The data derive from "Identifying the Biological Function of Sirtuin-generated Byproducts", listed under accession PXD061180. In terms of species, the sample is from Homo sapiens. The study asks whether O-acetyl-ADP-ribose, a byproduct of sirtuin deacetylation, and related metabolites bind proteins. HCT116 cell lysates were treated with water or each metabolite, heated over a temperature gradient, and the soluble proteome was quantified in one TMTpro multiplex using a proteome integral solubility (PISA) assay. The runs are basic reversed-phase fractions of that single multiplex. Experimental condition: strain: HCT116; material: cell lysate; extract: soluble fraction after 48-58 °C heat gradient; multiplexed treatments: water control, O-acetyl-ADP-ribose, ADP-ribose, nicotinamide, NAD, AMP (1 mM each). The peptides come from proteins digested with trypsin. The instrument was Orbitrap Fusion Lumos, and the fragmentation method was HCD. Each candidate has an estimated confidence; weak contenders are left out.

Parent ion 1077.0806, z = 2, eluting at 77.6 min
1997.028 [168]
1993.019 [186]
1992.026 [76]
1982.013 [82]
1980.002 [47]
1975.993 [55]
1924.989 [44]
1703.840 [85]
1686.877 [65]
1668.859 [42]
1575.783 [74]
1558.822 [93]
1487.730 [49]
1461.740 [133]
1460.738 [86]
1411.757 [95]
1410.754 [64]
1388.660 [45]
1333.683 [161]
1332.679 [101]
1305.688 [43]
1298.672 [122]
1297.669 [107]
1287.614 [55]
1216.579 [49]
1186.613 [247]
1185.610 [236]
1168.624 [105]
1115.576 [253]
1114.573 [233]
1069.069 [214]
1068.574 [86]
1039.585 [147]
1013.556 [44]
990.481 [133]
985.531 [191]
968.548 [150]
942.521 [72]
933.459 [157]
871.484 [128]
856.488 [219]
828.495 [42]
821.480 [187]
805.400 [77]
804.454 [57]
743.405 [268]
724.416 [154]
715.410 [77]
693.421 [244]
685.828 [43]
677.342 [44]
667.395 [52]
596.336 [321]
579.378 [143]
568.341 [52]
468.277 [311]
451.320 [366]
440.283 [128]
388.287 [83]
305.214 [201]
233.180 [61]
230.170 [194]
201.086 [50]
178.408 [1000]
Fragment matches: 451.32 = y1 +K[TMTpro], 579.38 = y2 +Q, 693.42 = y3 +N, 821.48 = y4 +Q, 968.55 = y5 +F, 1039.59 = y6 +A, 1168.62 = y7 +E, 1297.67 = y8 +E, 1410.75 = y9 +I, 468.28 = b1 +[TMTpro]-Y, 596.34 = b2 +Q, 743.41 = b3 +F, 856.49 = b4 +I, 985.53 = b5 +E, 1114.57 = b6 +E, 1185.61 = b7 +A, 1332.68 = b8 +F, 1460.74 = b9 +Q, 804.45 = y4-17, 1668.86 = y11-17, 440.28 = a1, 568.34 = a2, 715.41 = a3, 828.50 = a4, 1068.57 = precursor-17^2, 201.09 = internal EA, 305.21 = tag ion, 1069.07 = precursor-17^2 isotope, 1115.58 = b6 isotope, 1186.61 = b7 isotope, 1298.67 = y8 isotope, 1333.68 = b8 isotope, 1411.76 = y9 isotope, 1461.74 = b9 isotope
Peptide call: [TMTpro]-YQFIEEAFQNQK[TMTpro]
Estimated probability: 85%
Lower-ranked matches: [TMTpro]-YQFLEEAFQNQK[TMTpro] (prob. 15%)
These differ only by I and L, which have the same mass.
Elemental formula: C87[13C]14H151N19[15N]4O28
Intensity explained: 61%
Bonds covered: 11 of 11
Residues the ladder does not order: none